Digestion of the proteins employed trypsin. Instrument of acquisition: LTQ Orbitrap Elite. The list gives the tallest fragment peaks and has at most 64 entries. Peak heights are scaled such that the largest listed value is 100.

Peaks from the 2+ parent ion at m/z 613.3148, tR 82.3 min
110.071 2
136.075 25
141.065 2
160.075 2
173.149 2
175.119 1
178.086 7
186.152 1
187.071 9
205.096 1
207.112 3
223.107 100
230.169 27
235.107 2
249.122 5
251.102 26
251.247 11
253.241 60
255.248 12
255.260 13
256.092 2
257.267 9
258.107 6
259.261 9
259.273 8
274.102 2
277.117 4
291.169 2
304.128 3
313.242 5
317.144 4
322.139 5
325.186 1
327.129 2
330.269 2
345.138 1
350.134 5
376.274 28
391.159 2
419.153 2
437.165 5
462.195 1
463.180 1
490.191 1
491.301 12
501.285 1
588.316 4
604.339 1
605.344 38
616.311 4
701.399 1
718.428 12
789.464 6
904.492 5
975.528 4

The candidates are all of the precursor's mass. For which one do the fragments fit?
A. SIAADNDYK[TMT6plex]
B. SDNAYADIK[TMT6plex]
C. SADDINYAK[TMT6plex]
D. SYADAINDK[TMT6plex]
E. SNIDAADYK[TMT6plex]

(D)

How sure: high, 99%
Peak assignments: 223.107 -> a2 | 605.344 -> y3 | 376.274 -> y1 | 230.169 -> intact tag | 251.102 -> b2 | 136.075 -> immonium Y | 491.301 -> y2 | 718.428 -> y4 | 187.071 -> int(AD) | 258.107 -> int(ADA) | 789.464 -> y5 | 350.134 -> int(YAD) | 437.165 -> b4 | 322.139 -> b3 | 904.492 -> y6 | 588.316 -> y3-NH3 | 975.528 -> y7 | 207.112 -> int(YA-CO) | 304.128 -> b3-H2O | 235.107 -> int(YA) | 419.153 -> b4-H2O | 490.191 -> b5-H2O | 701.399 -> y4-NH3